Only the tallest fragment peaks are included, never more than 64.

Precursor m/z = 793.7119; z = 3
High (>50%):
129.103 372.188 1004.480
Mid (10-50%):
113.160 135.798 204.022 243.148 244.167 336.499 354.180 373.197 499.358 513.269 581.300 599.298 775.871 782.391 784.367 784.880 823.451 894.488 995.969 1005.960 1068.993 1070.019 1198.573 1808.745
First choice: GGKEPTGGQGQNAGDMAGGKHEAPK (90%)
Modified residues: none
Elemental formula: C96H155N33O36S
Error: +4.4 ppm
Intensity explained: 76%
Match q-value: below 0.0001
Protein: Chemotaxis protein MotB (C3Y92_02815, A0A4P6HI85)
Position in protein: 105-129
Precursor neutral mass: 2378.114 Da
Ion assignments: 129.103 y1-H2O; 243.148 b3; 244.167 y2; 354.180 b4-H2O; 372.188 b4; 513.269 y10^2+; 581.300 y5; 599.298 y12^2+; 775.871 y16-NH3^2+; 784.367 y16^2+; 823.451 y8; 894.488 y9; 995.969 y21-NH3^2+; 1004.480 y21^2+; 1068.993 y22^2+

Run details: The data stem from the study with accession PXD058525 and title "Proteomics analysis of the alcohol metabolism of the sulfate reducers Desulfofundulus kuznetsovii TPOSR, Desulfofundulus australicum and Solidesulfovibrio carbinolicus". Sample conditions: material: cells; genotype: wild type; treatment: electron donor: methanol; dose: 20 mM; medium: sulfate basal medium with cobalt and vitamin B12; time: mid-exponential phase. Peptides were produced with trypsin as the protease. Fragmentation was carried out by HCD, with Orbitrap Exploris 480 as the instrument.